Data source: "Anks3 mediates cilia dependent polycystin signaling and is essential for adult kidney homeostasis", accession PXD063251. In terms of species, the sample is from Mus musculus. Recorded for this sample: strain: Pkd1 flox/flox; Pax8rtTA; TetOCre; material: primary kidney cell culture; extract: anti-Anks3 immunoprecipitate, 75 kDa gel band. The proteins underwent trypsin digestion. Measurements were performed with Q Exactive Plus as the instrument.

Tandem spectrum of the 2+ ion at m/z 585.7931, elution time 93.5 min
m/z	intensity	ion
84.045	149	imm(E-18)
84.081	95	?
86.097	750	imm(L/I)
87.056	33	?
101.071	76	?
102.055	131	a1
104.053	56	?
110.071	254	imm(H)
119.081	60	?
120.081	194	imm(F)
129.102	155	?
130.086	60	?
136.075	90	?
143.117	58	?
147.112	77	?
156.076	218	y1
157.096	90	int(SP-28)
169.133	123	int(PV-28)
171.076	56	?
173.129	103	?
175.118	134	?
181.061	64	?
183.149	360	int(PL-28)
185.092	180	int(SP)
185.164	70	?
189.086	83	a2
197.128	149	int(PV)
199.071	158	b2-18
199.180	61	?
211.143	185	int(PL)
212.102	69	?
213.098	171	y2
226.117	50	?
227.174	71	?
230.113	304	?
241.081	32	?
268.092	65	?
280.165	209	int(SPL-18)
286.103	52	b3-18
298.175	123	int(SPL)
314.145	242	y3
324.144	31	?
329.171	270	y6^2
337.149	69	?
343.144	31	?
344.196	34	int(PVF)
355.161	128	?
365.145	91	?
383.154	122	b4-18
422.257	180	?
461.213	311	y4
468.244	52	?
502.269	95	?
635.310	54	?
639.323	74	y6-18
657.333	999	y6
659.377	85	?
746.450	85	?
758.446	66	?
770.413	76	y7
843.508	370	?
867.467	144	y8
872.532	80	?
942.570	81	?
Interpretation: ESSPLPVFTGH [0.99]
Precursor mass error: -0.0 ppm | Cleavages seen: 7 of 10 | Protein's organism: Mus musculus | Observed mass: 1169.572 Da | Order not shown by the fragments: E1-S3, P6-V7